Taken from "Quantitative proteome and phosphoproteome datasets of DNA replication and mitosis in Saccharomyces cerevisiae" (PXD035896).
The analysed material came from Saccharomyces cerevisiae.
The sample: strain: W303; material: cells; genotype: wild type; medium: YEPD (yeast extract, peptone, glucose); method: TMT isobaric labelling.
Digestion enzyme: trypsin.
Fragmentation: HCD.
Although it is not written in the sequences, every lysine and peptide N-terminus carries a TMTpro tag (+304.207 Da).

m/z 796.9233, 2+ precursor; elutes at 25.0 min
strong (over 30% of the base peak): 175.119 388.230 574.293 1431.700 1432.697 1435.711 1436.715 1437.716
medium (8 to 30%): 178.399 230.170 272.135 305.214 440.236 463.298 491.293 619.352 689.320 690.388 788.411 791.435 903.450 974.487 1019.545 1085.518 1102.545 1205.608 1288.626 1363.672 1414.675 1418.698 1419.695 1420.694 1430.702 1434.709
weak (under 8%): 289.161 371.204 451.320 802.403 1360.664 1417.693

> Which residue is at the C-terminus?
Arginine, written R.

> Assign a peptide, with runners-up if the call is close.
#1 WQATLDADVNR [very strong]

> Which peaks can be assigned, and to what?
ion	m/z
y1	175.119
y2-NH3	272.135
y2	289.161
whole tag	305.214
y3-NH3	371.204
y3	388.230
a1	463.298
b1	491.293
y5	574.293
b2	619.352
y6	689.320
b3	690.388
prec-NH3 2+	788.411
b4	791.435
y7	802.403
y8	903.450
y9	974.487
b6	1019.545
y10-NH3	1085.518
y10	1102.545
b8	1205.608

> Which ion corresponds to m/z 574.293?
That peak, m/z 574.293, is y5: the last 5 residues (ADVNR), charge 1+.

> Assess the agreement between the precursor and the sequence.
Theory gives m/z 796.9212; the error is then +2.6 ppm.

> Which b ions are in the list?
b1, b2, b3, b4, b6 and b8.